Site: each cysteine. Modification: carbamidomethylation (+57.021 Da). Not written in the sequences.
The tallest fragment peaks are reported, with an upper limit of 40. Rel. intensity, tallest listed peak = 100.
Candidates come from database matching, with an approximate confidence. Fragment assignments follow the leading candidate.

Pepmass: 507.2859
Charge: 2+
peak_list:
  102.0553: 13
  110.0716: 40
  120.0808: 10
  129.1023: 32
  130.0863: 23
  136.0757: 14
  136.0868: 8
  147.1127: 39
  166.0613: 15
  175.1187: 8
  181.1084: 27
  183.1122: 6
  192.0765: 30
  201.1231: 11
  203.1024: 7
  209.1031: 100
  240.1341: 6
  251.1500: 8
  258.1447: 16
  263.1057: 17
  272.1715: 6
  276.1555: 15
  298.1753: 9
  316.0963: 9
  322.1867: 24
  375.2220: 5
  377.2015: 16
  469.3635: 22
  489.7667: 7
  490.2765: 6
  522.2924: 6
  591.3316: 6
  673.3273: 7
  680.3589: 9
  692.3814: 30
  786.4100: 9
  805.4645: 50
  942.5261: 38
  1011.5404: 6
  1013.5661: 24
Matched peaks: 147.1127 [y1]; 276.1555 [y2]; 377.2015 [y3]; 591.3316 [y5]; 692.3814 [y6]; 805.4645 [y7]; 942.5261 [y8]; 209.1031 [b2]; 322.1867 [b3]; 129.1023 [y1-H2O]; 130.0863 [y1-NH3]; 258.1447 [y2-H2O]; 181.1084 [a2]; 1013.5661 [prec]; 203.1024 [internal-TT]; 251.1500 [internal-HL]; 102.0553 [Imm-E]; 110.0716 [Imm-H]
Sequence: AHLTTLTEK (firm, 99%)
Modified residues: none
Chemical formula: C44H76N12O15
Calculated mass: 1012.5553 Da
Precursor mass error: +1.9 ppm
Explained intensity: 69%
Backbone bonds with an ion: 7 of 8
Protein: Plasminogen receptor (KT) (plgrkt, Q499A2)
Residues whose order the peaks leave open: T5-L6

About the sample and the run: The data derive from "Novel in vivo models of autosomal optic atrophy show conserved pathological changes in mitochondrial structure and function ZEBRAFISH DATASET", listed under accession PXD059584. The sample under study is from Danio rerio. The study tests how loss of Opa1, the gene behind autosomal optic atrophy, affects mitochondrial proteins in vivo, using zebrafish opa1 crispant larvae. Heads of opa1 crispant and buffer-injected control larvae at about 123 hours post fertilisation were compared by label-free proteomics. Protein digestion was performed with trypsin. Note that the instrument was Q Exactive. These are deconvoluted peaks, so an ion of higher charge, the precursor included, can appear at its 1+ m/z.